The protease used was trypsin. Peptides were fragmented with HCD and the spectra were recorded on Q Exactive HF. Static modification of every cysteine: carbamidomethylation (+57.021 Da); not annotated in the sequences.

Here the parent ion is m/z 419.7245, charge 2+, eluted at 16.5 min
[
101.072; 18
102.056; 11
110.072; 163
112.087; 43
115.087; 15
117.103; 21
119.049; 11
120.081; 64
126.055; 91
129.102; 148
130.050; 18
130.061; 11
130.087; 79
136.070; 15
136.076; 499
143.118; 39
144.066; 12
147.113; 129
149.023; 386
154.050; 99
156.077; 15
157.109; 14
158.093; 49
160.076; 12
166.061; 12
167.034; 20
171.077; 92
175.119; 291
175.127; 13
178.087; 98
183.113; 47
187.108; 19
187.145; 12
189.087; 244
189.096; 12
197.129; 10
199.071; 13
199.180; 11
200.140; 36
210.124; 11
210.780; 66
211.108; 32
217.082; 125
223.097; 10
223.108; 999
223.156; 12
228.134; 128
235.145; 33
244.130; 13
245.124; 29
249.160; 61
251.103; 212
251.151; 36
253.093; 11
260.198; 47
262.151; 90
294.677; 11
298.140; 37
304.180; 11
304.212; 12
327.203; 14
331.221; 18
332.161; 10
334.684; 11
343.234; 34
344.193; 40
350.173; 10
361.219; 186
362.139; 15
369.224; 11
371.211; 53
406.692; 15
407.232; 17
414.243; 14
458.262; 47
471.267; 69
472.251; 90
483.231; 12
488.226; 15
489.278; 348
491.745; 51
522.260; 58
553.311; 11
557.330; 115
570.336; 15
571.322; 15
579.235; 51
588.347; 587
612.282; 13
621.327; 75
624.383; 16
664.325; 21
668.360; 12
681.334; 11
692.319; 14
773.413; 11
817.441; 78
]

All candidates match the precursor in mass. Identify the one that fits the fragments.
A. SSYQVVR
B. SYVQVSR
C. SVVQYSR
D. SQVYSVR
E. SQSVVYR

Answer: B

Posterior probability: 98%
Explained peaks:
mz,ion
223.108,a2+
588.347,y5+
136.076,Imm-Y
489.278,y4+
175.119,y1+
251.103,b2+
361.219,y3+
228.134,internal-VQ
472.251,y4-NH3+
262.151,y2+
471.267,y4-H2O+
158.093,y1-NH3+
112.087,Imm-R-NH3
344.193,y3-NH3+
200.140,internal-VQ-CO
245.124,y2-NH3+
664.325,b6+
187.108,internal-VS
101.072,Imm-Q
571.322,y5-NH3+
570.336,y5-H2O+
157.109,y1-H2O+
327.203,internal-VQV
294.677,y5++
332.161,b3-H2O+
350.173,b3+